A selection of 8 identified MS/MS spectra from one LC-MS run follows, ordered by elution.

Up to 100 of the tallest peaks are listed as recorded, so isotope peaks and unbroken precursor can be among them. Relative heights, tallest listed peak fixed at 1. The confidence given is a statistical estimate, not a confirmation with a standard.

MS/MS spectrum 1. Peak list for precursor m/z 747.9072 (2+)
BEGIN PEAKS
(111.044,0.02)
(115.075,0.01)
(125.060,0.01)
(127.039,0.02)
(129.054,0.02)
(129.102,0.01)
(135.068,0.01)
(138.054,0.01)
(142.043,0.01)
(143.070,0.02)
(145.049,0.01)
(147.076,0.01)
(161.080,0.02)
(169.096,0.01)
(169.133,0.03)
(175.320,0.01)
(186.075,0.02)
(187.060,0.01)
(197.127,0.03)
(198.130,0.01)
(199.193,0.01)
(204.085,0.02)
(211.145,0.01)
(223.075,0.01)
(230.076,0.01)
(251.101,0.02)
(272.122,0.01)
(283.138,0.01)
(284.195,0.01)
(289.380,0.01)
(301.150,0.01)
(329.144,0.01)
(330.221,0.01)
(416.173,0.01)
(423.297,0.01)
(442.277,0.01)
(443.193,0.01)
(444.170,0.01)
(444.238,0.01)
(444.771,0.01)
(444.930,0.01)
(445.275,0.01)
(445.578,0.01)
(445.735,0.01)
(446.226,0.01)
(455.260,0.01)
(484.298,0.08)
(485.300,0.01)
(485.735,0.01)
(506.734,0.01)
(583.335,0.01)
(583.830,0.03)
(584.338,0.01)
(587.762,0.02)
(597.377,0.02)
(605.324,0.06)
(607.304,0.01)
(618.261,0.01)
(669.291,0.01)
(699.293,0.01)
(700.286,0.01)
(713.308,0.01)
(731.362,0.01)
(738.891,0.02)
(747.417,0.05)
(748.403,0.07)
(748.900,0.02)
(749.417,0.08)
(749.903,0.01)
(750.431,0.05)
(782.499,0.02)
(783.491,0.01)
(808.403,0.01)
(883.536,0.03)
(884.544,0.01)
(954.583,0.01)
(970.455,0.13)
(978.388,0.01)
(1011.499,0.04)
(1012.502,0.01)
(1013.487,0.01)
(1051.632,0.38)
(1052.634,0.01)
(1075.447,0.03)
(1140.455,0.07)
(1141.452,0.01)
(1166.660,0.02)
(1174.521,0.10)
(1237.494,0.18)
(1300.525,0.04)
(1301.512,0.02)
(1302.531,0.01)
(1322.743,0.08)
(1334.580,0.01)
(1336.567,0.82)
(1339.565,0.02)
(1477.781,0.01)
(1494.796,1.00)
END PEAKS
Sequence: GDGVDPATGKLPGGRV-(amid) (prob. 0.90)
Source protein: Uncharacterized protein (CELE_F15E6.10, Q4R130); Species: Caenorhabditis elegans; Neutral mass: 1493.800 Da
Annotation: p 1494.80 | y11 1051.63 | y5 484.30 | y14 1322.74 | b11 1011.50 | y12^2 583.83 | y9 883.54 | y8 782.50 | y12 1166.66 | y6 597.38 | p-H2O^2 738.89 | b11 iso1 1012.50 | b5 444.17 | y11 iso1 1052.63 | a4 301.15 | internal PATGK 455.26 | y9 iso1 884.54 | b8 713.31 | b4 329.14 | y10 954.58 | y5 iso1 485.30 | y9^2 442.28 | a5 416.17 | y3 330.22 | internal DGV 272.12 | b3 230.08

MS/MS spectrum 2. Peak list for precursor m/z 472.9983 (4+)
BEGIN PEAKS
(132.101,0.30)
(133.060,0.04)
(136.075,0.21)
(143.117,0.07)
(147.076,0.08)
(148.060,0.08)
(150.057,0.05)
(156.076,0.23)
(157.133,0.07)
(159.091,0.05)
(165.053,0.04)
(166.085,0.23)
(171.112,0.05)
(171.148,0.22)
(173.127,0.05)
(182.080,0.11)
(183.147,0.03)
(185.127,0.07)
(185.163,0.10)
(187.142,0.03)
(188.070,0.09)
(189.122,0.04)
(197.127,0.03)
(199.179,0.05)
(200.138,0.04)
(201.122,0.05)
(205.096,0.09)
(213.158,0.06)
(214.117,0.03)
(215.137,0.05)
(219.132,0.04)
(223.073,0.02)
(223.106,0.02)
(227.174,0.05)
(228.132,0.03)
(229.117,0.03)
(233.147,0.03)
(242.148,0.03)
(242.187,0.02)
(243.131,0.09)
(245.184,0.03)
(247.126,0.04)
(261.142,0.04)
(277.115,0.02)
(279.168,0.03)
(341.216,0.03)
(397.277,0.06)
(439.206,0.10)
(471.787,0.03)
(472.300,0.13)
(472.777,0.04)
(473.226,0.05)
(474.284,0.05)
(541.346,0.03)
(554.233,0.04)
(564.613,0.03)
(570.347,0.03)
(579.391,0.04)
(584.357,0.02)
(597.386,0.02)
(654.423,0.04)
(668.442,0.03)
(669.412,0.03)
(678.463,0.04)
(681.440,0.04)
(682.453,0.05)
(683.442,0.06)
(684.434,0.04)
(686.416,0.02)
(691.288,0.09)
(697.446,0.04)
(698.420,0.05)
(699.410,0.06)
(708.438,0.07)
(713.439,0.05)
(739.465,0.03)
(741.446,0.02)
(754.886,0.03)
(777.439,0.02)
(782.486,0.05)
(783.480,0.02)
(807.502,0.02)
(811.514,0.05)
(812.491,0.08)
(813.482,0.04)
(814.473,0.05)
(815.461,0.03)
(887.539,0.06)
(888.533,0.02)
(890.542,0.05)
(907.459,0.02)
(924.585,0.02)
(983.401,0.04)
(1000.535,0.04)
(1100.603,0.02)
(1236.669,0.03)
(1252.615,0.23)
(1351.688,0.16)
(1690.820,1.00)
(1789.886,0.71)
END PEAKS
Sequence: VVLRPLVEYEHDPWH (prob. 0.99)
Source protein: Neuropeptide-Like Protein (CELE_K10C9.1, O61891); Species: Caenorhabditis elegans; Neutral mass: 1887.964 Da
Annotation: y13 1690.82 | y14 1789.89 | y1 156.08 | a2 171.15 | immonium Y 136.08 | y3 439.21 | y5 691.29 | immonium W 159.09 | y4 554.23 | b6 678.46 | y7 983.40

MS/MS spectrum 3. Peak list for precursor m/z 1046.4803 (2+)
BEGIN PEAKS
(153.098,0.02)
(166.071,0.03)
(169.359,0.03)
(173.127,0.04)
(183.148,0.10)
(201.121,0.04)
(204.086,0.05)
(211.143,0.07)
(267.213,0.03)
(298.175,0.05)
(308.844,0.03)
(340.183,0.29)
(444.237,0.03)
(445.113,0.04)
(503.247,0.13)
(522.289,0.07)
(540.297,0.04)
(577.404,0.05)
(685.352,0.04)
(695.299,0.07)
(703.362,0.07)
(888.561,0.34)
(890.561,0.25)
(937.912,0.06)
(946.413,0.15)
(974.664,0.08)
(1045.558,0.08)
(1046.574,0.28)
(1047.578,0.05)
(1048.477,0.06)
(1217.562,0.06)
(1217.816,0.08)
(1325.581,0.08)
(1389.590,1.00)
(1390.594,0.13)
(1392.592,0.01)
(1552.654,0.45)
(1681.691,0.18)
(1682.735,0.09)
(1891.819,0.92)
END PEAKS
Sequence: SLPIEYPDETVM(ox)YESRF (prob. 0.90)
Source protein: THR-like peptide hormone (trh-1, Q8MQB1); Species: Caenorhabditis elegans; Neutral mass: 2090.946 Da
Annotation: y11 1389.59 | y15 1891.82 | y12 1552.65 | internal PIE 340.18 | y13 1681.69 | y15^2 946.41 | internal PIEY 503.25 | y11 iso1 1390.59 | internal LP-CO 183.15 | y11^2 695.30 | b6 703.36 | b5-H2O 522.29 | internal LP 211.14 | y8 1048.48 | y15-NH3^2 937.91 | b3 298.18 | a2 173.13 | b2 201.12 | b5 540.30 | b6-H2O 685.35

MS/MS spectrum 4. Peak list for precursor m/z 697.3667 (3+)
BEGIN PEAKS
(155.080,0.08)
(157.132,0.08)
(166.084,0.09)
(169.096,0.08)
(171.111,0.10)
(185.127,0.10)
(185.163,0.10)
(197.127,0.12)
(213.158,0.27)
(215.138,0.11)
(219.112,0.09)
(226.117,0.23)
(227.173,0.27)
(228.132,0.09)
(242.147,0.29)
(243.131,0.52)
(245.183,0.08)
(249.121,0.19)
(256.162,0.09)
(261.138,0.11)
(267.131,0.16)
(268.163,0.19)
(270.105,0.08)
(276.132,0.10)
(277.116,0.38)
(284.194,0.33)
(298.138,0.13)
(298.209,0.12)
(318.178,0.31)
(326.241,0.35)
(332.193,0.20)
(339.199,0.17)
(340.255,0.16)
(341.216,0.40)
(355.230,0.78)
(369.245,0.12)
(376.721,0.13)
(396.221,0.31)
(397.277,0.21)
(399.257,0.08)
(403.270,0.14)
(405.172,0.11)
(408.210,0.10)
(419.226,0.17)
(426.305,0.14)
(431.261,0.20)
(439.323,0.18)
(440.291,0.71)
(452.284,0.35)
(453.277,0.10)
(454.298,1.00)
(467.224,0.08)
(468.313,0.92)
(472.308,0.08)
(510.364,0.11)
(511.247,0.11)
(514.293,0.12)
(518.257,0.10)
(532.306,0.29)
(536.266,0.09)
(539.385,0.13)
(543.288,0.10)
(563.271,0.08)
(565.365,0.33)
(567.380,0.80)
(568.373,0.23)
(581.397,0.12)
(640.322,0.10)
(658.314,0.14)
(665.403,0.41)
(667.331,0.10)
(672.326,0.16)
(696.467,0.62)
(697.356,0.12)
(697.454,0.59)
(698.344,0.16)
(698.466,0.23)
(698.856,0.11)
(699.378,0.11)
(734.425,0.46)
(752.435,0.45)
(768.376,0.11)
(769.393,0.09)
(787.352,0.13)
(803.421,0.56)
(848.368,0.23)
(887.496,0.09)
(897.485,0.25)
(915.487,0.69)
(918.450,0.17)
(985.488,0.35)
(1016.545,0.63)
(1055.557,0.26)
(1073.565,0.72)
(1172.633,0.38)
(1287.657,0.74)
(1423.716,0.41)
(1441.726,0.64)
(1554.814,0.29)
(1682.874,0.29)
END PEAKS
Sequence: GRIIPQSYTGVDPGIQFEL (prob. 0.99)
Source protein: Neuropeptide-Like Protein (nlp-99, O44858); Species: Caenorhabditis elegans; Neutral mass: 2089.078 Da
Annotation: b12 1287.66 | b10 1073.57 | b4 440.29 | b8 915.49 | b14 1441.73 | b9 1016.55 | y7 803.42 | y2-H2O 243.13 | b7-H2O 734.43 | b7 752.44 | b6 665.40 | b14-H2O 1423.72 | b11 1172.63 | internal IIPQ 452.28 | internal PGIQ 396.22 | b16 1682.87 | b15 1554.81 | b10-H2O 1055.56 | b8-H2O 897.49 | internal PGI 268.16 | internal IPQ 339.20 | y8 918.45 | internal PGIQFE 672.33 | b7^2 376.72 | internal QFE 405.17 | y4-H2O 518.26 | internal PGIQF 543.29 | y3 408.21 | b15-NH3^2 769.39 | a8 887.50 | y4 536.27 | internal DPG 270.11

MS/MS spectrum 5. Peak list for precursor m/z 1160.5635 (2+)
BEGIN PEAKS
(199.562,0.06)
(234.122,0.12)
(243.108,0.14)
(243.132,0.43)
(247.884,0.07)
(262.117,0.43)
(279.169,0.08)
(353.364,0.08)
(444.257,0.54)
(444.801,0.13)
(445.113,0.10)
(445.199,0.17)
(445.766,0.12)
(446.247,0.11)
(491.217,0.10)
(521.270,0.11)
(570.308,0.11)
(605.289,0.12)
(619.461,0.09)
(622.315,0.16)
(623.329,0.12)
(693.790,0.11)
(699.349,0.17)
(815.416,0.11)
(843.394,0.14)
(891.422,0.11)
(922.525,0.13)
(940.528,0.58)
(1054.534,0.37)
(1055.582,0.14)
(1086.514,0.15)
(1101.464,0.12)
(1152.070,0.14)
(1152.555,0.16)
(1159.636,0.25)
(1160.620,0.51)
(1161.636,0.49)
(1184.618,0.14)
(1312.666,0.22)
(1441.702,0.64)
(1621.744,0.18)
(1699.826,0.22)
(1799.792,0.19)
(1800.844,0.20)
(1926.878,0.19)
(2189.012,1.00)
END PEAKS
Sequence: ELVDLEKINEEEQETGANFL (prob. 0.99)
Source protein: Carboxylesterase type B domain-containing protein (cest-2.2, H9G2Y9); Species: Caenorhabditis elegans; Neutral mass: 2319.112 Da
Annotation: b19 2189.01 | b12 1441.70 | b8 940.53 | internal NF 262.12 | b2 243.13 | b11 1312.67 | y14 1621.74 | b6 699.35 | y6 622.32 | internal GAN 243.11 | b8-H2O 922.53 | internal NF-CO 234.12 | y6-NH3 605.29 | y5 521.27 | b15-H2O^2 891.42 | b5 570.31 | y2 279.17

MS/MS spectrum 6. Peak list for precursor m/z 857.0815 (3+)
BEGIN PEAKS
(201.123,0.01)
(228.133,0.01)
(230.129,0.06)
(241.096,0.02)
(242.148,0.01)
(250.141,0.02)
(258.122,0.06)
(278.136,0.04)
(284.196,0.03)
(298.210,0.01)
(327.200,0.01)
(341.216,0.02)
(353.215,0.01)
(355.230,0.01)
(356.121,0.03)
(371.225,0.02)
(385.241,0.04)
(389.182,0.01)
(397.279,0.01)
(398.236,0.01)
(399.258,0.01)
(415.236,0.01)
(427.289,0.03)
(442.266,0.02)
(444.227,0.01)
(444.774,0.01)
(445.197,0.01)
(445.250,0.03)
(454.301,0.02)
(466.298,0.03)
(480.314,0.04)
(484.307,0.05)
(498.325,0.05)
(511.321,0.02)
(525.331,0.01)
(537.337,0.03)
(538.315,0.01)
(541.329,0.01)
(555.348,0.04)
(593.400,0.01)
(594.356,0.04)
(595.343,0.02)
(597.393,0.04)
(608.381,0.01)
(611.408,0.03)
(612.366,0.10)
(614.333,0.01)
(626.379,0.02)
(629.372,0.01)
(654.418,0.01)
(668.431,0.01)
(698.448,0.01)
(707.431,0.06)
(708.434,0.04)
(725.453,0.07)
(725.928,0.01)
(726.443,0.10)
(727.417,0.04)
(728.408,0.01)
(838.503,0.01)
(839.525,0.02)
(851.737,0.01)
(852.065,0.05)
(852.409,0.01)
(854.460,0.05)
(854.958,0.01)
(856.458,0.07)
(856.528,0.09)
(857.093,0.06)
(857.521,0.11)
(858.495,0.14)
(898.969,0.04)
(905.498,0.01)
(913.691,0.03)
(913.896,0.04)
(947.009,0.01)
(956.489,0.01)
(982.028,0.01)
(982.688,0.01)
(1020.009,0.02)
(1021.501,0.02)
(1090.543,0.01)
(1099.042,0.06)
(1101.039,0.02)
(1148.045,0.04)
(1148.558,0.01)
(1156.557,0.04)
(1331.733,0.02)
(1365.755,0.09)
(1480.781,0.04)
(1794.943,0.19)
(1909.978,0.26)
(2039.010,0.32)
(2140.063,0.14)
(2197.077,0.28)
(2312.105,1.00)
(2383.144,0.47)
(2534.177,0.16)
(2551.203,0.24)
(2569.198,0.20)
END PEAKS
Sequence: WADGTEDSNIDQLMSRVYRTVL (prob. 0.90)
Source protein: Neuropeptide-Like Protein (nlp-49, Q95YA3); Species: Caenorhabditis elegans; Neutral mass: 2568.223 Da
Annotation: y20 2312.11 | y21 2383.14 | y17 2039.01 | y19 2197.08 | y16 1909.98 | y15 1794.94 | y18 2140.06 | y11 1365.76 | y19^2 1099.04 | a2 230.13 | b2 258.12 | y14^2 854.46 | y12 1480.78 | y20-NH3^2 1148.05 | y20^2 1156.56 | y17^2 1020.01 | internal QL 242.15 | y14^2 iso1 854.96 | internal TV 201.12 | y7-H2O^2 444.77 | internal NI 228.13

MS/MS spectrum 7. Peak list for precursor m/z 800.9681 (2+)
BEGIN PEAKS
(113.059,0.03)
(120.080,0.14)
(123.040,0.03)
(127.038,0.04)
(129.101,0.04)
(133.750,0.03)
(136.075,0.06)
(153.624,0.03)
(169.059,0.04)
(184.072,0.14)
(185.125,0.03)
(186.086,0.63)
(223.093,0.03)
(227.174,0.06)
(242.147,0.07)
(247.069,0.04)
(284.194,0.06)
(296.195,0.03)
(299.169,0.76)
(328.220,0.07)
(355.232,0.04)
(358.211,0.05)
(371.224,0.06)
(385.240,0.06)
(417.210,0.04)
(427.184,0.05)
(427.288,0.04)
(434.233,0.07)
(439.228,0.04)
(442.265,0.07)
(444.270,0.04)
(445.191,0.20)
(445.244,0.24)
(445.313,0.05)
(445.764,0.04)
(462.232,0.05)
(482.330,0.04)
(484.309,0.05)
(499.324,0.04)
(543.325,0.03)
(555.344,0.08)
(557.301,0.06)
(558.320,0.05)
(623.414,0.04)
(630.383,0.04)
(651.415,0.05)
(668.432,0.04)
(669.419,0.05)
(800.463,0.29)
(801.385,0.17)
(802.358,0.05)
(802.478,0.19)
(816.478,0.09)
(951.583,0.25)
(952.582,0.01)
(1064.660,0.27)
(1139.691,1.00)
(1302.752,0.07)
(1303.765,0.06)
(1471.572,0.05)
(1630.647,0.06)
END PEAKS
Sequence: GQLYPLISVIAKELG (prob. 0.90)
Source protein: Probable endochitinase (cht-1, Q11174); Species: Caenorhabditis elegans; Neutral mass: 1599.922 Da
Annotation: y11 1139.69 | b3 299.17 | b2 186.09 | y8 816.48 | a4 434.23 | y12 1302.75 | internal IAKE 442.27 | internal QL 242.15 | y12 iso1 1303.77 | internal VIA 284.19 | internal KEL 371.22 | immonium Y 136.08 | internal LI 227.17 | b4 462.23 | y6 630.38 | b2-NH3 169.06 | internal IA 185.13

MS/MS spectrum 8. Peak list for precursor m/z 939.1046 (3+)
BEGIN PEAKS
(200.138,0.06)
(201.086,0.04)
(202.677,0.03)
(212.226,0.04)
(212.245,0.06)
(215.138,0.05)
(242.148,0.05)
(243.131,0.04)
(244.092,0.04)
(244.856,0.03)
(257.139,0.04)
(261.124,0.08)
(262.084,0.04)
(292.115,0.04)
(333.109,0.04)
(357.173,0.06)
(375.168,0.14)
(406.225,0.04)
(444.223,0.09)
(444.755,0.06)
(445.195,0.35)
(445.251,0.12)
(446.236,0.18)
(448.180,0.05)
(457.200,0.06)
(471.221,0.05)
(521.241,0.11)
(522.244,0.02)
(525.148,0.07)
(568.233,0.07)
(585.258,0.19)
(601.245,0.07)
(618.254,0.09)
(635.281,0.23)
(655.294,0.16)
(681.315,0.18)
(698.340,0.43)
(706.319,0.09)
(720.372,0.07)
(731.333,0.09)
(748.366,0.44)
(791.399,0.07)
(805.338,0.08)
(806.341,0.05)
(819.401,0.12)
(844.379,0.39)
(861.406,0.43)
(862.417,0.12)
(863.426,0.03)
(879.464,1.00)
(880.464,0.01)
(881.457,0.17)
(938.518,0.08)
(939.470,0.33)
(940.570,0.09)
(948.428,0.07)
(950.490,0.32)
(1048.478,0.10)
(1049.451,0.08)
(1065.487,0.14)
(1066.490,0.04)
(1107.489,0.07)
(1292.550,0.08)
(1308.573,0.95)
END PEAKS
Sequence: IQDNNLYGFNELEDAEAPYLM(ox)NLL (prob. 0.90)
Source protein: Neuropeptide-Like Protein (nssp-24, Q7YX46); Species: Caenorhabditis elegans; Neutral mass: 2814.292 Da
Annotation: y7 879.46 | b11 1308.57 | internal PYLM(ox)NL 748.37 | b7 861.41 | b6 698.34 | b7-NH3 844.38 | y8 950.49 | internal PYLM(ox)N 635.28 | b5 585.26 | b6-NH3 681.32 | b9 1065.49 | internal LM(ox)N 375.17 | internal PYLM(ox) 521.24 | b9-NH3 1048.48 | internal PY 261.12 | b5-NH3 568.23 | internal DNNL 457.20 | b3 357.17 | internal EL-CO 215.14 | b2 242.15 | internal GFNE 448.18 | b4 471.22 | internal QD 244.09 | b9 iso1 1066.49 | internal AE 201.09 | internal M(ox)N 262.08 | internal EL 243.13 | internal PYLM(ox) iso1 522.24 | y7 iso1 880.46

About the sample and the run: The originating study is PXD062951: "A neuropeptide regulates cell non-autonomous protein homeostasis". Sample species: Caenorhabditis elegans. The study asks how activating the endoplasmic reticulum unfolded protein response in glia signals to peripheral tissues in C. elegans, and which neuropeptides are involved. Endogenous neuropeptides were profiled in day 2 adult worms from different strains, with ten replicates per strain, alongside genetic screens that pointed to FLP-17. Sample details: material: whole worms (adult hermaphrodites); time: day 2 of adulthood; medium: liquid culture with E. coli OP50; extract: methanol/water/acetic acid peptide extract, delipidated, size-excluded, C18 desalted. The experiment did not involve protease digestion of the sample. The data come from Q Exactive.